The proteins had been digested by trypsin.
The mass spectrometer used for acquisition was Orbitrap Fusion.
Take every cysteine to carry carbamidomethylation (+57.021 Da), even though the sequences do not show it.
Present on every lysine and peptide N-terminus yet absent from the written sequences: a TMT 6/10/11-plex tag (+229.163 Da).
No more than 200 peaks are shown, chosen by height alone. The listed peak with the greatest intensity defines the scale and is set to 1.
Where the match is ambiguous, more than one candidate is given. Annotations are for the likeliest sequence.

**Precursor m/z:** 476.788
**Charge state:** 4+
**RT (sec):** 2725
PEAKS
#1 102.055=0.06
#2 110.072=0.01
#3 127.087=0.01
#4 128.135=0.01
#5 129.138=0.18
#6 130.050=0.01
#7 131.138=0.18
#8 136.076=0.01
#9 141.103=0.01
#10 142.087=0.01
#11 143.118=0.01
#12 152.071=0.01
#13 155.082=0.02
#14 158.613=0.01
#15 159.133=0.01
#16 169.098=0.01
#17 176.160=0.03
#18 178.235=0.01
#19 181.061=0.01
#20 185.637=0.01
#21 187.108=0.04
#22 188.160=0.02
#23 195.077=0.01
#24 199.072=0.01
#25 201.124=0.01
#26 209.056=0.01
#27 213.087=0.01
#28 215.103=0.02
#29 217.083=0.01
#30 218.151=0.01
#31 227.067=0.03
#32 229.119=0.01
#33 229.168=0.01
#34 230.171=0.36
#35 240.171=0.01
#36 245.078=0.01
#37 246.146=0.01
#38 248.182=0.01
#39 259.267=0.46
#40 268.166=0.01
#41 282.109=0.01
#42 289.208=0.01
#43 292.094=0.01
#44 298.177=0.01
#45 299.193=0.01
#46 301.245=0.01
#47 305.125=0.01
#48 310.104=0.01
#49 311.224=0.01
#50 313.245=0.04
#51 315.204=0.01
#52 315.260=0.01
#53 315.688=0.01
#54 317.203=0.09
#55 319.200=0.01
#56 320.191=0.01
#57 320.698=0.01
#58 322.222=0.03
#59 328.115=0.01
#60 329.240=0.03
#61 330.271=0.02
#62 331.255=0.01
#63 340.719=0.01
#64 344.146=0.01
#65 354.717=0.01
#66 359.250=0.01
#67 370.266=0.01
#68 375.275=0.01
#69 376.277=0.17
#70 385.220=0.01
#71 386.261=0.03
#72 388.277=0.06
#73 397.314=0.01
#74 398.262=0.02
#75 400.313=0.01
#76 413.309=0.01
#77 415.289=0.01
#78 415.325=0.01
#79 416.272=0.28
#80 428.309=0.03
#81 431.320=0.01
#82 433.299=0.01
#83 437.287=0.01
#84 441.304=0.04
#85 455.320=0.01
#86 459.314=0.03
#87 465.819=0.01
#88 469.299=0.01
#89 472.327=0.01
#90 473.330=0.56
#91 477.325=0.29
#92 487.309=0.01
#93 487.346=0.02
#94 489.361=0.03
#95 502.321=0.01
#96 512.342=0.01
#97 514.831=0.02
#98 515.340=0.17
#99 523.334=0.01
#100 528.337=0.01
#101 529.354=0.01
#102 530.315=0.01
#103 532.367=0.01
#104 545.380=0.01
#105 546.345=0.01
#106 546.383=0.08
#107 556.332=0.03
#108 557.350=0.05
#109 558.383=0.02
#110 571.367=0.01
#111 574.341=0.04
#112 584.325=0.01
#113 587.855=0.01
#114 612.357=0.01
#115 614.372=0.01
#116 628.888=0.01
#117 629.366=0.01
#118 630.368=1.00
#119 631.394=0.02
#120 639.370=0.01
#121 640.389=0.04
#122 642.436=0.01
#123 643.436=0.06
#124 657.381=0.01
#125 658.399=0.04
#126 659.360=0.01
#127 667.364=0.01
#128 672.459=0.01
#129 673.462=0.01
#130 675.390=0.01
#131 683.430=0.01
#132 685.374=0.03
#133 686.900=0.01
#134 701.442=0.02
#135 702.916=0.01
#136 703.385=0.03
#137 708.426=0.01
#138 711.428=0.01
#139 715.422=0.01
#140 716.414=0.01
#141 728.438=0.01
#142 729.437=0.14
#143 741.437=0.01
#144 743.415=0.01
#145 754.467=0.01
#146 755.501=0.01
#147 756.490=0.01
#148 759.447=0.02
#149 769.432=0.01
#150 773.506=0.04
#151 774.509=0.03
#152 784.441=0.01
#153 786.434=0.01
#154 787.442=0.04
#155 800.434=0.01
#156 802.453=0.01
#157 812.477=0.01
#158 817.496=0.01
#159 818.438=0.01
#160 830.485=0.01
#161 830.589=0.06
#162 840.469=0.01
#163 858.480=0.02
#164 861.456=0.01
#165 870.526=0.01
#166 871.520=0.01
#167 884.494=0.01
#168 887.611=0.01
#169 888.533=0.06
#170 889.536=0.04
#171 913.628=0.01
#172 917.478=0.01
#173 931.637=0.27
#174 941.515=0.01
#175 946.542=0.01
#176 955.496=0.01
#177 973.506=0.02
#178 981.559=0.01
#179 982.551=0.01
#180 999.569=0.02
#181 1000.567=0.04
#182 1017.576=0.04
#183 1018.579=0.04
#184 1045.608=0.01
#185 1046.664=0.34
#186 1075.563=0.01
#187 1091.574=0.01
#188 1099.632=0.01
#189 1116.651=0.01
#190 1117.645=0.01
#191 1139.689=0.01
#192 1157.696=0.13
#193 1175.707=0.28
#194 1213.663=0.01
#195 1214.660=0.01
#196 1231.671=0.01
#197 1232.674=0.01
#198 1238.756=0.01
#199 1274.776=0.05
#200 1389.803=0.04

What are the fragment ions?
y1 (376.28) | y2 (473.33) | y3 (830.59) | y4 (931.64) | y5 (1046.66) | y6 (1175.71) | y7 (1274.78) | y8 (1389.80) | b1 (317.20) | b2 (416.27) | b3 (515.34) | b4 (630.37) | b5 (729.44) | b6 (858.48) | b7 (973.51) | b9++ (716.41) | y1-NH3 (359.25) | y2-H2O (455.32) | y4-H2O (913.63) | y5-H2O++ (514.83) | y6-H2O (1157.70) | y7-H2O++ (628.89) | b2-H2O (398.26) | b4-H2O (612.36) | b5-H2O (711.43) | b6-H2O (840.47) | b7-H2O (955.50) | a1 (289.21) | a2 (388.28) | a3 (487.35) | a5 (701.44) | a6 (830.49) | internal-VD-CO (187.11) | internal-DT-H2O (199.07) | internal-VE-CO (201.12) | internal-VD (215.10) | internal-DT (217.08) | internal-ED-H2O (227.07) | internal-VE (229.12) | internal-ED (245.08) | internal-DVE (344.15) | internal-TK-CO (431.32) | internal-TK-H2O (441.30) | internal-TK (459.31) | internal-DTK-H2O (556.33) | internal-DTK (574.34) | internal-EDTK (703.39) | immonium E (102.06) | tag ion (230.17) | tag reporter (128.14) | tag reporter (129.14) | tag reporter (131.14)

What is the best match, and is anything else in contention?
SVVDVEDTKPK - very strong

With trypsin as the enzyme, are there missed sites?
The peptide contains none.